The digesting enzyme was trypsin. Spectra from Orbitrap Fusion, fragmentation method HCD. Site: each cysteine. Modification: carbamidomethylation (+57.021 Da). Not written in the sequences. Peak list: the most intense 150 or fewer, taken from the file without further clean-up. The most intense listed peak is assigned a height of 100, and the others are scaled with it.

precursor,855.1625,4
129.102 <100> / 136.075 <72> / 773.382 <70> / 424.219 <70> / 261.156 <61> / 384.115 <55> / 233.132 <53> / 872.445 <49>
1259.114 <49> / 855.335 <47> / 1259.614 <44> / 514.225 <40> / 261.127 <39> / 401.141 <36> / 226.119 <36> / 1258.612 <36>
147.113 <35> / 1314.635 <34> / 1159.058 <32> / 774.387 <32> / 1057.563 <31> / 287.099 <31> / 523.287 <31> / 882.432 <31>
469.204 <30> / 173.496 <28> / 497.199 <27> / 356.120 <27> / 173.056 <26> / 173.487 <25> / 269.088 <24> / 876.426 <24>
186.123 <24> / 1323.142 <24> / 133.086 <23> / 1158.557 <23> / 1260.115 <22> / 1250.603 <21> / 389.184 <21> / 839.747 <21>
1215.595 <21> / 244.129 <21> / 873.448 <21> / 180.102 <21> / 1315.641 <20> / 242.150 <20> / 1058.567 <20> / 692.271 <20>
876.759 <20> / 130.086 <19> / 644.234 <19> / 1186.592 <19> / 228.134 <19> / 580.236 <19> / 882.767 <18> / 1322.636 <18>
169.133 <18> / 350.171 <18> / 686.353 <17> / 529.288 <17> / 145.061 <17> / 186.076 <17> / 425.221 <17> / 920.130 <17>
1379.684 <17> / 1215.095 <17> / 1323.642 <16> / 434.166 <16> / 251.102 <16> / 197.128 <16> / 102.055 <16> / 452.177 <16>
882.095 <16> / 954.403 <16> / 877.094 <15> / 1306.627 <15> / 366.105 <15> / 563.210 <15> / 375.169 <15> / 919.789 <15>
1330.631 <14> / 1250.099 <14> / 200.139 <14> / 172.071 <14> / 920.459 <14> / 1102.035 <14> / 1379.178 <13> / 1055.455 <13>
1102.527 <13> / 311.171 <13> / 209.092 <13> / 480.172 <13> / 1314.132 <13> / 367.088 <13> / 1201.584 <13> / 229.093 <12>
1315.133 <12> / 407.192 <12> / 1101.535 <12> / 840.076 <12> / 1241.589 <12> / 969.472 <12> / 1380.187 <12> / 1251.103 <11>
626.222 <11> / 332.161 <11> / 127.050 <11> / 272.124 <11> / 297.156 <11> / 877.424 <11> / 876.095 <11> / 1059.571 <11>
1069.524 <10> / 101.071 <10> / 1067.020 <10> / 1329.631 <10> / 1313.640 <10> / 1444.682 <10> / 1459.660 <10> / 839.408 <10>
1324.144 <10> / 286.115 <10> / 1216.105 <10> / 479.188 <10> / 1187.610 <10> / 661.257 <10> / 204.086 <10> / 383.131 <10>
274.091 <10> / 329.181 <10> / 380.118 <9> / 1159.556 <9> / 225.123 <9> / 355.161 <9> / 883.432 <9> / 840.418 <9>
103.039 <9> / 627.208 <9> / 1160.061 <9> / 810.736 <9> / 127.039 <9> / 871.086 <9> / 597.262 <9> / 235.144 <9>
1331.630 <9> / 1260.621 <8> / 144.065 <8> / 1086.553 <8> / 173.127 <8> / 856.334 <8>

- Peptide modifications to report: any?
  Yes. Reportable: oxidation on M6.

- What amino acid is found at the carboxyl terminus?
  Lysine [K].

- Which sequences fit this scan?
  DGNNLM[+15.9949]IQSLNADRTSLNEEEGKVSYVYNK, near certain, 99%

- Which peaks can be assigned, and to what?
  101.071 → imm(Q)
102.055 → imm(E)
129.102 → y1-H2O
130.086 → y1-NH3
136.075 → imm(Y)
145.061 → a2
147.113 → y1
172.071 → internal GN
173.056 → b2
186.123 → internal GK
200.139 → internal NL-CO
228.134 → internal NL
229.093 → internal NN
233.132 → internal LM[+15.9949]-CO
242.150 → internal IQ
244.129 → y2-NH3
251.102 → internal SY
261.127 → internal LM[+15.9949]
261.156 → y2
269.088 → b3-H2O
286.115 → internal GNN
287.099 → b3
311.171 → internal IQS-H2O
329.181 → internal IQS
332.161 → internal VSY-H2O
350.171 → internal VSY
375.169 → internal NLM[+15.9949]
383.131 → b4-H2O
384.115 → b4-NH3
389.184 → internal M[+15.9949]IQ
401.141 → b4
407.192 → y3-NH3
424.219 → y3
425.221 → y3 M+1
497.199 → b5-NH3
514.225 → b5
523.287 → y4
529.288 → y9^2+
597.262 → b6-CH4SO
644.234 → b6-NH3
661.257 → b6
686.353 → y5
773.382 → y6
774.387 → y6 M+1
839.408 → y22^3+
839.747 → y22^3+ M+1
840.076 → y22^3+ M+2
840.418 → y22^3+ M+3
872.445 → y7
873.448 → y7 M+1
882.095 → y23^3+
882.432 → b24^3+
882.767 → b24^3+ M+1
919.789 → y24^3+
920.130 → y24^3+ M+1
920.459 → y24^3+ M+2
1057.563 → y9
1058.567 → y9 M+1
1059.571 → y9 M+2
1101.535 → y19^2+
1102.035 → y19^2+ M+1
1102.527 → y19^2+ M+2
1158.557 → y20^2+
1159.058 → y20^2+ M+1
1159.556 → y20^2+ M+2
1160.061 → y20^2+ M+3
1186.592 → y10
1215.095 → y21^2+
1215.595 → y21^2+ M+1
1216.105 → y21^2+ M+2
1250.099 → y22-NH3^2+
1250.603 → y22-NH3^2+ M+1
1251.103 → y22-NH3^2+ M+2
1258.612 → y22^2+
1259.114 → y22^2+ M+1
1259.614 → y22^2+ M+2
1260.115 → y22^2+ M+3
1313.640 → y23-H2O^2+
1314.132 → y23-H2O^2+ M+1
1314.635 → y23-H2O^2+ M+2
1315.133 → y23-H2O^2+ M+3
1322.636 → y23^2+
1323.142 → y23^2+ M+1
1323.642 → y23^2+ M+2
1324.144 → y23^2+ M+3
1379.178 → y24^2+
1379.684 → y24^2+ M+1
1380.187 → y24^2+ M+2
1444.682 → y12

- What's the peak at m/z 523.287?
  Identity of m/z 523.287: y4 - the last 4 residues (VYNK), charge 1+.

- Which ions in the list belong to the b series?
  b2, b3, b4, b5, b6 and b24.